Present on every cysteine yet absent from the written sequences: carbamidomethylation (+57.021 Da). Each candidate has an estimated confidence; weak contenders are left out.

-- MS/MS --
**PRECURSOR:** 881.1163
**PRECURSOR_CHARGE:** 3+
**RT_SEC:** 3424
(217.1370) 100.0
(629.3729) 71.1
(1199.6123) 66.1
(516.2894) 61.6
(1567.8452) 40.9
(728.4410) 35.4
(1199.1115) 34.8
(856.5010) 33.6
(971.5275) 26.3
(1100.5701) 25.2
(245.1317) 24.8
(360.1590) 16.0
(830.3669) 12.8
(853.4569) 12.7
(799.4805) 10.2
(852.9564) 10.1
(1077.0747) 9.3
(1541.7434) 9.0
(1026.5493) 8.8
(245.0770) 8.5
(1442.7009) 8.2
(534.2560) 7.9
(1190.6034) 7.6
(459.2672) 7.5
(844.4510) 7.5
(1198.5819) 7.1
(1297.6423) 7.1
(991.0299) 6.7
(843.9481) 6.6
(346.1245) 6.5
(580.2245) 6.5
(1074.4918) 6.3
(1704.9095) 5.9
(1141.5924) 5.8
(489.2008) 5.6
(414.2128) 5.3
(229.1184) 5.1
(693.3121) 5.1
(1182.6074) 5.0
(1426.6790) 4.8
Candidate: MIDETAYIHPSAIVEDGAVIGANVR (confidence 0.99)
Error: +2.0 ppm
Backbone bonds with an ion: 16 of 24
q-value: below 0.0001
Protein match: Acyl-[acyl-carrier-protein]--UDP-N-acetylglucosamine O-acyltransferase (lpxA, Q7N8N5)
Protein positions: 1-25
Species: Photorhabdus laumondii
Stretches of unproven order: M1-I2, Y7-I8, P10-I13, A22-R25
Ion assignments: 217.1370: a2, 229.1184: internal ID, 245.0770: internal DE, 245.1317: b2, 346.1245: internal DET, 360.1590: b3, 414.2128: internal YIH, 459.2672: y4, 489.2008: b4, 516.2894: y5, 629.3729: y6, 728.4410: y7, 799.4805: y8, 843.9481: y17-H2O^2, 844.4510: y17-H2O^2 13C, 852.9564: y17^2, 853.4569: y17^2 13C, 856.5010: y9, 971.5275: y10, 991.0299: y19^2, 1026.5493: y20^2, 1074.4918: b9, 1077.0747: y21^2, 1100.5701: y11, 1141.5924: y22^2, 1182.6074: y12-NH3, 1190.6034: y23-NH3^2, 1199.1115: y23^2, 1199.6123: y23^2 13C, 1442.7009: b13, 1567.8452: y16, 1704.9095: y17

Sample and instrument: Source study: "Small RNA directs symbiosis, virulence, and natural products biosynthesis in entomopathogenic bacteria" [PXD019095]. Sample source (organism): Photorhabdus laumondii. Digestion: trypsin. MS/MS acquired on Q Exactive.